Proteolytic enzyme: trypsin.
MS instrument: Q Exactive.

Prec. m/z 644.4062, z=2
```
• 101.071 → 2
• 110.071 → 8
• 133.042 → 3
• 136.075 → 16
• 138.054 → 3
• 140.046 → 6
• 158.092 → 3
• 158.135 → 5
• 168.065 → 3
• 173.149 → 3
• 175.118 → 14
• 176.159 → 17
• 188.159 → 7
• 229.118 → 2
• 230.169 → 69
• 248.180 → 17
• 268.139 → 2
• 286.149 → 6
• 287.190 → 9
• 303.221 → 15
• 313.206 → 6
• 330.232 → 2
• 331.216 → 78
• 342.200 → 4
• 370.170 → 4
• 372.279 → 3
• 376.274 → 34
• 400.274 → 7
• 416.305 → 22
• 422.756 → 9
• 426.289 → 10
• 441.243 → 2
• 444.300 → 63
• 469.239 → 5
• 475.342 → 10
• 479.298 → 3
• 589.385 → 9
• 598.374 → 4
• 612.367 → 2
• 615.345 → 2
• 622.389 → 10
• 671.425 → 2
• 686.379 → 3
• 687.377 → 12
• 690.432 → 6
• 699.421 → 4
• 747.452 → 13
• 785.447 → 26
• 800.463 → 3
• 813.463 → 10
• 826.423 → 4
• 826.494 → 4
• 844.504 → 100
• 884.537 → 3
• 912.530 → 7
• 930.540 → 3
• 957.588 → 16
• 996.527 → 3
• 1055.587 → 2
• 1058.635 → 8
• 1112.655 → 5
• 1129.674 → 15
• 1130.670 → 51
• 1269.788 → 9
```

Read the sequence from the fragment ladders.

Precursor m/z 644.4062, charge 2+, neutral mass 1286.798 Da.

For the y series, read from the C-terminus and start from water plus a proton (19.018):
y1 376.274: +357.256 = K(+229.16)
y2 475.342: +99.068 = V
y3 589.385: +114.043 = N
y4 690.432: +101.047 = T
y5 747.452: +57.020 = G
y6 844.504: +97.052 = P
y7 957.588: +113.084 = L/I
MH+ exceeds the last y ion by 330.22, corresponding to T with the terminal +229.16

b series (read from the N-terminus; start 1.007, a proton):
b1 331.216: +330.209 = T with the terminal +229.16
b2 444.300: +113.084 = L/I
b4 598.374: +154.074 = possibly G + P (order not shown)
b5 699.421: +101.047 = T
b6 813.463: +114.042 = N
b7 912.530: +99.067 = V
Last b ion to whole peptide (MH+, less water): 357.26 = K(+229.16)

The peptide assignment is (tmt)-TLPGTNVK(tmt), for which the calculated mass is 1286.796 Da. Note that the steps do not separate L from I.

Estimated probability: 99%
Fragment ions:
m/z 230.169: whole tag
m/z 303.221: a1
m/z 331.216: b1
m/z 370.170: internal PGTN
m/z 376.274: y1
m/z 416.305: a2
m/z 422.756: y6^2
m/z 426.289: b2-H2O
m/z 444.300: b2
m/z 469.239: internal PGTNV
m/z 475.342: y2
m/z 479.298: y7^2
m/z 589.385: y3
m/z 598.374: b4
m/z 671.425: a5
m/z 690.432: y4
m/z 699.421: b5
m/z 747.452: y5
m/z 813.463: b6
m/z 826.494: y6-H2O
m/z 844.504: y6
m/z 884.537: a7
m/z 912.530: b7
m/z 957.588: y7